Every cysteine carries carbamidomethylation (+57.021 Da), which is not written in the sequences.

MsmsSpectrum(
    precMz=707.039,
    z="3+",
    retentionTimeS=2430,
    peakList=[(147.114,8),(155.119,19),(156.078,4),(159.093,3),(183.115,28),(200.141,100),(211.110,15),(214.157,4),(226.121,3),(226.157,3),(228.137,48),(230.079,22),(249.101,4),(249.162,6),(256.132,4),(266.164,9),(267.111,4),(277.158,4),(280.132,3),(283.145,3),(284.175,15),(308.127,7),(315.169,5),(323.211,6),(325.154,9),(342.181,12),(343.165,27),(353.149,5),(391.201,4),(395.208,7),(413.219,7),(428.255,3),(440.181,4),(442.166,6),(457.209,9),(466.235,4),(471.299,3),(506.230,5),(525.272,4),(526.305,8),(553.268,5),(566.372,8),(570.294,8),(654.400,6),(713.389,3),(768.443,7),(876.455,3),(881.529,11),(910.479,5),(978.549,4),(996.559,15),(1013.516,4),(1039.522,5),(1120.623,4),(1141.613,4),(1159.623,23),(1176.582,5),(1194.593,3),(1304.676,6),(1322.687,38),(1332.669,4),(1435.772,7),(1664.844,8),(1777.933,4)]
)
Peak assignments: a2 at 200.141, b2 at 228.137, y10 at 1322.687, int(NID) at 343.165, y9 at 1159.623, int(DN) at 230.079, y8 at 996.559, y2 at 284.175, b2-NH3 at 211.110, b3 at 342.181, y7 at 881.529, int(NIDN) at 457.209, b3-NH3 at 325.154, y2-H2O at 266.164, y13 at 1664.844, b5 at 570.294, y1 at 147.114, y4 at 526.305, y6 at 768.443, y3 at 413.219, y11 at 1435.772, y3-H2O at 395.208, int(IY-CO) at 249.162, int(YYD) at 442.166, y5 at 654.400, y10-H2O at 1304.676, int(DNIY) at 506.230, b5-NH3 at 553.268, int(EH) at 267.111, y9-H2O at 1141.613, int(IY) at 277.158, y14 at 1777.933, y8-H2O at 978.549, int(NIY) at 391.201, int(EH-H2O) at 249.101
Interpretation: NLNIDNIYYDLNKIEHK [90%]
Share of listed intensity explained: 75%; Bond coverage: 15 of 16; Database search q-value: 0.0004; Protein: Uncharacterized protein (PF3D7_0526800, Q8I3J7); Taxon: Plasmodium falciparum; Precursor neutral mass: 2118.095 Da; Residues whose order the peaks leave open: N1-L2

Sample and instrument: The sample was sourced from Plasmodium falciparum 3D7. Sample conditions: strain: 3D7; genotype: PfMed31 HA-tagged; treatment: bait: PfMed31-HA. Digestion of the proteins employed trypsin. Analysis was carried out on Q Exactive.